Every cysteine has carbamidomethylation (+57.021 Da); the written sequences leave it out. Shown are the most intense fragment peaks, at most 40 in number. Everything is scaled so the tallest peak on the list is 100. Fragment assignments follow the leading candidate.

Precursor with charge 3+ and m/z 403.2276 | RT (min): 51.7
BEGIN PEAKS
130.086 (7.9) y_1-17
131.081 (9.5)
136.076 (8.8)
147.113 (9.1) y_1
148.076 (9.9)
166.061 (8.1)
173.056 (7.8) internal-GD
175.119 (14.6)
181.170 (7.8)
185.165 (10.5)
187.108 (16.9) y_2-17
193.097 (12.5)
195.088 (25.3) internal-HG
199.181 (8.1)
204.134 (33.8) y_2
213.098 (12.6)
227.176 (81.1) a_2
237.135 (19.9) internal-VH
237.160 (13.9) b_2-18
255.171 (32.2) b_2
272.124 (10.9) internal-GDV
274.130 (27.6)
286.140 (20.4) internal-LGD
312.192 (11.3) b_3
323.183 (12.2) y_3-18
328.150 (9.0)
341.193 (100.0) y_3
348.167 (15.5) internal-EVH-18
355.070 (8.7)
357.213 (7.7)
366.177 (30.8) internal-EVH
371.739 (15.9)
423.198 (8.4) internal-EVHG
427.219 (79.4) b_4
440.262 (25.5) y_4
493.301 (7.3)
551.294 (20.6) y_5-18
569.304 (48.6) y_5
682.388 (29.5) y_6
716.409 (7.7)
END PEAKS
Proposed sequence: (ac)-VLGDVIEVHGK
Conf.: 99%
Calculated mass: 1206.6608 Da | Precursor error: +0.1 ppm | Backbone bonds with an ion: 9 of 10 | Organism: Homo sapiens

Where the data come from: The material is from Homo sapiens. Experimental condition: clinical group: histologically normal; time: fetal; material: heart; extract: SDS-PAGE gel protein fractionation; method: gel fractionation, LTQ Orbitrap Velos; fraction: 21. Proteins were digested with trypsin. Fragmentation: HCD.